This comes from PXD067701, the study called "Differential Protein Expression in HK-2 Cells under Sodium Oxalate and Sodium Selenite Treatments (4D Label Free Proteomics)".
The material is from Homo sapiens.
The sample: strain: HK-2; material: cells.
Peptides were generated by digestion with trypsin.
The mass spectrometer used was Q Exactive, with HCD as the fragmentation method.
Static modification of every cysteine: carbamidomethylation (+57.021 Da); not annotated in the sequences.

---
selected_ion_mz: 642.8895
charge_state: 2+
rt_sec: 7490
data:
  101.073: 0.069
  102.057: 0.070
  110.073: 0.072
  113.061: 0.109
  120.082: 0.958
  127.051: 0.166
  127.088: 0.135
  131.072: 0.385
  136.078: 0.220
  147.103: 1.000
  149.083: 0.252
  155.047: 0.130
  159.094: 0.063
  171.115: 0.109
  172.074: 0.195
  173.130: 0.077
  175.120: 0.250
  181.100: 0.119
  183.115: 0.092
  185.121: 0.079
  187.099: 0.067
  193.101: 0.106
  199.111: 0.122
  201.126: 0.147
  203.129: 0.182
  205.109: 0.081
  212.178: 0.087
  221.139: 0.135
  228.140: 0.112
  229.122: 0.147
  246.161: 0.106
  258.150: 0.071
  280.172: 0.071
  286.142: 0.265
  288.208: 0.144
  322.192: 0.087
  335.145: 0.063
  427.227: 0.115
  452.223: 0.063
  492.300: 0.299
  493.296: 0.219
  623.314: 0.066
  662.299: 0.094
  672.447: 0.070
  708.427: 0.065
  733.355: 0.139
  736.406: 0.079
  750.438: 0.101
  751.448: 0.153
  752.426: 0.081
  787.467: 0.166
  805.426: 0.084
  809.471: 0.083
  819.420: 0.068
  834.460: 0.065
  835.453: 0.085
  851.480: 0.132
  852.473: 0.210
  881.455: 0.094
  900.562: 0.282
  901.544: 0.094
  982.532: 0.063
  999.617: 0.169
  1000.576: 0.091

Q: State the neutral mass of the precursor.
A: (m/z − 1.00728) × 2 = 1283.764 Da.

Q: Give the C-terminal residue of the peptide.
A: R (arginine).

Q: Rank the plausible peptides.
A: DGLVLDTLAVIR - 0.99

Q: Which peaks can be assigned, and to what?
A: 155.05: b2-H2O; 175.12: y1; 258.15: a3; 286.14: b3; 288.21: y2; 672.45: y6; 787.47: y7; 900.56: y8; 999.62: y9

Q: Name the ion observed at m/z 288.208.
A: m/z 288.208: y2, the last 2 residues (IR), charge 1+.